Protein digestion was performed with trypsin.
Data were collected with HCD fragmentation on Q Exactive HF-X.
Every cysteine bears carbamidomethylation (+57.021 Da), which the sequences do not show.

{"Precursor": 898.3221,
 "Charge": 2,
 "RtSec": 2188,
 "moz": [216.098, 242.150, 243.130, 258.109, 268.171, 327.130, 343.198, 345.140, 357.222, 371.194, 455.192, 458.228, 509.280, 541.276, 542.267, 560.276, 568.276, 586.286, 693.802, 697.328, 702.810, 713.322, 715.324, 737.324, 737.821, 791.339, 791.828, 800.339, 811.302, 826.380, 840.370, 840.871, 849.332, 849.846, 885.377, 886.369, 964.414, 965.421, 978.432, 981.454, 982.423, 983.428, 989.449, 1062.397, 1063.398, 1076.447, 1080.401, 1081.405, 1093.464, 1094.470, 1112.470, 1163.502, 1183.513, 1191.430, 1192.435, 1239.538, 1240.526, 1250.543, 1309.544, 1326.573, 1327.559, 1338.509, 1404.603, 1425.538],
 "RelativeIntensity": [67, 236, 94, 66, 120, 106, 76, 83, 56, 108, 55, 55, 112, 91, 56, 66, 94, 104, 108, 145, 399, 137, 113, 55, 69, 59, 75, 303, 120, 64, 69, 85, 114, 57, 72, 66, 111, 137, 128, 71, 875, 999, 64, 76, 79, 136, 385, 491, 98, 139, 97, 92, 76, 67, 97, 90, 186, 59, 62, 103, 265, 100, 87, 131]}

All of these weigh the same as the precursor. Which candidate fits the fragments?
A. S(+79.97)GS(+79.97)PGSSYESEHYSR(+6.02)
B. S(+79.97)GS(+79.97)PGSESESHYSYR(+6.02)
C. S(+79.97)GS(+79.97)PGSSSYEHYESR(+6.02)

Answer: C, S(+79.97)GS(+79.97)PGSSSYEHYESR(+6.02).

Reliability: 99%
Identified fragments: 268.17: y_2, 560.28: y_4, 697.33: y_5, 826.38: y_6, 989.45: y_7, 1163.50: y_9, 1250.54: y_10, 1404.60: y_12, 702.81: y_12 2+, 542.27: y_4-H2O, 693.80: y_12-H2O 2+, 737.32: y_13-H3PO4 2+, 849.33: parent-H3PO4 2+, 737.82: y_13-H3PO4 2+ iso1